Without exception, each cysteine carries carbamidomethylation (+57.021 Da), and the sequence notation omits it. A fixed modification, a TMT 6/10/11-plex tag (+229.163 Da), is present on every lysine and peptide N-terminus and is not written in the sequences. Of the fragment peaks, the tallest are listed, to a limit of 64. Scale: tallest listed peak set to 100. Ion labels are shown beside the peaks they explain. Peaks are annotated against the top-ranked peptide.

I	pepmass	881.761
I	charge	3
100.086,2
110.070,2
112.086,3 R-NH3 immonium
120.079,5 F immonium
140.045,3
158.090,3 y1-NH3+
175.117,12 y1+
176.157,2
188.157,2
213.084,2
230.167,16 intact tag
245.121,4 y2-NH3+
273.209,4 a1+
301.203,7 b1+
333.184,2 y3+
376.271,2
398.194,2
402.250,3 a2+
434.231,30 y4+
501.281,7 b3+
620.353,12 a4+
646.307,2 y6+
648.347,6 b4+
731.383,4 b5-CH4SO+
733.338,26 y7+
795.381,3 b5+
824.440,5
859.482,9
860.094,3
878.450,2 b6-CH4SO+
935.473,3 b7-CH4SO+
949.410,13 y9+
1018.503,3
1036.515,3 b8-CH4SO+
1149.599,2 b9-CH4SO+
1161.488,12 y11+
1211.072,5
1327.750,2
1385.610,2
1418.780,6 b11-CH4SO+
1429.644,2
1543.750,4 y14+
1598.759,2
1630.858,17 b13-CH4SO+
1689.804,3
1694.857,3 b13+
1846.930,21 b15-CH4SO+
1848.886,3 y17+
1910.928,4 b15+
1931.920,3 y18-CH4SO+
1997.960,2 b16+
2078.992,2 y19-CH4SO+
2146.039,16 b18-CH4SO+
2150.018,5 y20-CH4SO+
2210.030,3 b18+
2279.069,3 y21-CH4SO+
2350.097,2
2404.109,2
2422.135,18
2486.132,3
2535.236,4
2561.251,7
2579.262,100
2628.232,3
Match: AEAFM(+15.99)FGTIIRPDTDSPDTASR
P(correct): 99%
Calculated monoisotopic mass: 2642.2849 Da | Intensity explained: 59% | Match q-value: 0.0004 | Source protein: START domain-containing protein (NEMVEDRAFT_v1g240754, A7RUB3) | Protein's organism: Nematostella vectensis | Observed mass: 2642.261 Da | Order not fixed by the main ion series: E2-A3, F6-T8, I9-R11, P12-D13, T14-D15, P17-D18, A20-S21

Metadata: Sample from Nematostella vectensis. Recorded for this sample: material: decellularized mesoglea (extracellular matrix). Protein digestion was performed with trypsin. Tandem mass spectra were obtained on Q Exactive.